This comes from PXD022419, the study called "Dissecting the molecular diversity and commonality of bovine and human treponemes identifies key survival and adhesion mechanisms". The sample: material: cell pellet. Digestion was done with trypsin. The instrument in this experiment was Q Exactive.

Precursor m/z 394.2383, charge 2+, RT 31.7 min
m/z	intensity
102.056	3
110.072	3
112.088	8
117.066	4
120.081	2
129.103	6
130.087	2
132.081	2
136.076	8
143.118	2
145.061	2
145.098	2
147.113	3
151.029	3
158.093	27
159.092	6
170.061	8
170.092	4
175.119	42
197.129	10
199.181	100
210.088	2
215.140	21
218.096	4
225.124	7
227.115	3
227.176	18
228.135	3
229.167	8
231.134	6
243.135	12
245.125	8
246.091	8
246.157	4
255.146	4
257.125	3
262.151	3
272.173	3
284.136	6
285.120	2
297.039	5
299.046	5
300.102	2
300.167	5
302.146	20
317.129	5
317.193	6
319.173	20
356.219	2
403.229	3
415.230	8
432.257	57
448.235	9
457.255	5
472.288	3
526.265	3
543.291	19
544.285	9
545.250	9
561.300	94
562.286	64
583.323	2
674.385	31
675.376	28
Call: IIEIGSR
Conf.: almost certain, 99%
Precursor mass error: +2.7 ppm
Bonds covered: 6 of 6
Observed mass: 786.462 Da
Order taken from the database: none
Marked peaks: 102.056 = Imm-E, 112.088 = Imm-R-NH3, 117.066 = int(GS-CO), 145.061 = int(GS), 158.093 = y1-NH3, 175.119 = y1, 199.181 = a2, 215.140 = int(IE-CO), 225.124 = int(IE-H2O), 227.176 = b2, 243.135 = int(IE), 245.125 = y2-NH3, 262.151 = y2, 302.146 = y3-NH3, 319.173 = y3, 356.219 = b3, 415.230 = y4-NH3, 432.257 = y4, 543.291 = y5-H2O, 561.300 = y5, 674.385 = y6